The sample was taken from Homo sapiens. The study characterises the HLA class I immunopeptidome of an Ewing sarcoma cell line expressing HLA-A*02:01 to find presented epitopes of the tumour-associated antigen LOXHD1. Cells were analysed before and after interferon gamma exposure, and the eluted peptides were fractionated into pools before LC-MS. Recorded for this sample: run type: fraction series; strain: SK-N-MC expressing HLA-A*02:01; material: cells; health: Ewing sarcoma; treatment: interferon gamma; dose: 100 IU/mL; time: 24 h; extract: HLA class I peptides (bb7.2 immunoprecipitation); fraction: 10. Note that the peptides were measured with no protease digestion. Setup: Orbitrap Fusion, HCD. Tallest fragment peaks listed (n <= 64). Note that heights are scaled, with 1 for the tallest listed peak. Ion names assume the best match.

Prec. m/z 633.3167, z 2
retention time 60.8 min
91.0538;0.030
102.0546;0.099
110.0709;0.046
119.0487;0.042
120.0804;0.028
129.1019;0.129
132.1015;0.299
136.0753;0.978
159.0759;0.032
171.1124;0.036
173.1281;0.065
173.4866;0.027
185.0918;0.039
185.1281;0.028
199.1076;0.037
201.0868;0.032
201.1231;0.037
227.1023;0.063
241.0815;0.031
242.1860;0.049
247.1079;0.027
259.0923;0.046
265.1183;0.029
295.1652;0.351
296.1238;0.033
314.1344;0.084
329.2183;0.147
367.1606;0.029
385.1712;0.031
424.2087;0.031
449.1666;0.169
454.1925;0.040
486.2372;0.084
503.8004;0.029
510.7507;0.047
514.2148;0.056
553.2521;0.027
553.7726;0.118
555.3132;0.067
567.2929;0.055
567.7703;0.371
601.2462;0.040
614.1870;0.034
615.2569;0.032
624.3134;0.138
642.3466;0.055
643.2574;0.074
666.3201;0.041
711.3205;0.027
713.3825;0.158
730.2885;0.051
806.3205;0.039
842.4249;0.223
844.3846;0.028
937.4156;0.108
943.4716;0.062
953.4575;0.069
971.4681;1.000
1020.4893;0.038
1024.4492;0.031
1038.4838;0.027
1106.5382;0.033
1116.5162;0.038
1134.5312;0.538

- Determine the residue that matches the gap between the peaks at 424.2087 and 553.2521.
  With a residue mass of 129.0426, glutamate (E) matches the gap of 129.0434.

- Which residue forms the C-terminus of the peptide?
  Leucine or isoleucine, i.e. L/I.

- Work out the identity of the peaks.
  [(132.1015, "y_1"), (295.1652, "y_2"), (424.2087, "y_3"), (553.2521, "y_4"), (711.3205, "y_6"), (937.4156, "y_8"), (1024.4492, "y_9"), (242.1860, "b_2"), (329.2183, "b_3"), (555.3132, "b_5"), (642.3466, "b_6"), (713.3825, "b_7"), (842.4249, "b_8"), (971.4681, "b_9"), (486.2372, "b_9^2"), (1134.5312, "b_10"), (567.7703, "b_10^2"), (953.4575, "b_9-H2O"), (1116.5162, "b_10-H2O"), (943.4716, "a_9"), (1106.5382, "a_10"), (624.3134, "prec-H2O^2"), (159.0759, "internal-SA"), (173.1281, "internal-LS-CO"), (185.0918, "internal-SP"), (199.1076, "internal-PE-CO"), (201.0868, "internal-AE"), (201.1231, "internal-LS"), (227.1023, "internal-PE"), (241.0815, "internal-EE-H2O"), (259.0923, "internal-EE"), (296.1238, "internal-SPE-H2O"), (314.1344, "internal-SPE"), (385.1712, "internal-PESA"), (514.2148, "internal-PESAE"), (643.2574, "internal-PESAEE"), (102.0546, "imm. E"), (136.0753, "imm. Y")]

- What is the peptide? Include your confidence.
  {"KLSPESAEEYI": "confident, 99%"}

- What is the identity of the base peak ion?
  That's b_9 at m/z 971.4681, in other words the first 9 residues (KLSPESAEE), charge 1+.

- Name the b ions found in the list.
  b2, b3, b5, b6, b7, b8, b9 and b10.

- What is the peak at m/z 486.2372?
  The signal at m/z 486.2372 is annotated b_9^2: the first 9 residues (KLSPESAEE), charge 2+.